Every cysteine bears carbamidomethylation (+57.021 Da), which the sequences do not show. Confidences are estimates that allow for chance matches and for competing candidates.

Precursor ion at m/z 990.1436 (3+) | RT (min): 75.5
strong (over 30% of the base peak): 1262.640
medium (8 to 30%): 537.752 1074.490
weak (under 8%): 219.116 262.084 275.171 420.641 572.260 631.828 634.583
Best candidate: NM(+15.99)ISGAAQADVCLLM(+15.99)VPADGNFTTAIQK
How sure: uncertain, 60%
Precursor neutral mass: 2967.409 Da
Matched peaks:
mz,ion
275.17,y2
1262.64,y12
631.83,y12^2+
262.08,b2
1074.49,b11
572.26,b6-H2O

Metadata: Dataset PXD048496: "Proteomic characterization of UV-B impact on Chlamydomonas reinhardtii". Derived from Chlamydomonas reinhardtii. Experimental condition: material: cells, membrane-enriched pellet; treatment: UV-B; time: 16 h; medium: High Salt Medium. Proteolysis: trypsin. Instrument: Q Exactive HF.